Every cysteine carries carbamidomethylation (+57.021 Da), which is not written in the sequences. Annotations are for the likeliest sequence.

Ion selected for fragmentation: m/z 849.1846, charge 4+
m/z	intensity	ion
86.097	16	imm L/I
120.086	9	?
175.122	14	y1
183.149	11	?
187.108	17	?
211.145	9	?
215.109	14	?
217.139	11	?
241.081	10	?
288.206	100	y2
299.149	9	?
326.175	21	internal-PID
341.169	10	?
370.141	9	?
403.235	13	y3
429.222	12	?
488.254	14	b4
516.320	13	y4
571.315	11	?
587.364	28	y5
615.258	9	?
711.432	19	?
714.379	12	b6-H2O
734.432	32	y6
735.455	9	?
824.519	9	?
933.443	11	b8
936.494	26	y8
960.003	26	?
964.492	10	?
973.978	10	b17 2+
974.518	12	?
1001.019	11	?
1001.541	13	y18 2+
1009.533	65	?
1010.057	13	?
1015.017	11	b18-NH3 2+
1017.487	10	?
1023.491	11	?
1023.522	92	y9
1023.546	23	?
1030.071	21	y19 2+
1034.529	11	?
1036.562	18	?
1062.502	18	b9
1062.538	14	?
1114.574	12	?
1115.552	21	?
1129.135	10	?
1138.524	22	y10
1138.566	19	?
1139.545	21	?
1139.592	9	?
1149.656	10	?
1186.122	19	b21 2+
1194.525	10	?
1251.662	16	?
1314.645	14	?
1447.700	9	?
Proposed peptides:
#1 ETTRPFSNECLGTTRPVVPIDSSDFALDIR (0.90)
Elemental formula: C146H233N41O50S | Theoretical neutral mass: 3392.6671 Da | Explained intensity: 48% | From protein: Peptidyl-glycine alpha-amidating monooxygenase (PAM, P19021) | Species: Homo sapiens | Measured neutral mass: 3392.709 Da | Order not shown by the fragments: E1-R4, P5-N8, C10-L11, T13-V17, V18-I20, S23-D24

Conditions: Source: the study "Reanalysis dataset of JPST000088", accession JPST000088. Taxon: Homo sapiens. Proteins were cut into peptides with trypsin. For these measurements the instrument was TripleTOF 5600.